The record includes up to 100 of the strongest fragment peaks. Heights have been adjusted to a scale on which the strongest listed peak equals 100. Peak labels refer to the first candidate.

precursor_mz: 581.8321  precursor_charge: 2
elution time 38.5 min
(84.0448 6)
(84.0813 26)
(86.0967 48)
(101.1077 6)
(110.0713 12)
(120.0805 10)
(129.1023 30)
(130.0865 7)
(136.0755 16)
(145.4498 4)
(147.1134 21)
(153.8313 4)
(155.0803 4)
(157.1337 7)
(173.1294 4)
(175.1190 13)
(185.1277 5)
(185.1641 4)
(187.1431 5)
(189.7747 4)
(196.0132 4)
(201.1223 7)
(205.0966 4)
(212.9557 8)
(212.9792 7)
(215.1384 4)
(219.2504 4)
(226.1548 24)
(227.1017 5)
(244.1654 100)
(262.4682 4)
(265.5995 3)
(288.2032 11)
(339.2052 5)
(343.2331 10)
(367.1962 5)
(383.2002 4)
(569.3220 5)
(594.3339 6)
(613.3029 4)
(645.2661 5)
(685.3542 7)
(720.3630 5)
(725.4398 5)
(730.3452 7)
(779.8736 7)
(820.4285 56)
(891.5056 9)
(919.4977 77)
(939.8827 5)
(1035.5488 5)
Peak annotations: 147.11: y1; 244.17: y2; 343.23: y3; 569.32: y5; 367.20: b4; 594.33: b6; 820.43: b8; 919.50: b9; 129.10: y1-H2O; 130.09: y1-NH3; 226.15: y2-H2O; 84.04: a1; 155.08: a2; 891.51: a9; 157.13: internal AL-CO; 185.13: internal AL; 227.10: internal PE; 383.20: internal RPE; 84.08: imm(K-NH3); 86.10: imm(L/I); 101.11: imm(K)
Possible sequences:
* [Gln->pyro-Glu]-QAALARPEVPK (99%)
PTMs: cyclisation to pyroglutamate on the N-terminus
Molecular formula: C52H87N15O15
Mass error: -0.8 ppm
Backbone bonds with an ion: 5 of 10
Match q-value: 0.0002
Protein's organism: Bos taurus
Observed mass: 1161.650 Da
Stretches of unproven order: Q1-L4, A5-R6, P7-E8

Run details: The biological material was derived from Bos taurus. Sample conditions: strain: German Holstein; material: kidney cortex and medulla; medium: total mixed ration, 15% crude protein. Proteolytic enzyme: trypsin. What were the spectra measured on? Q Exactive HF.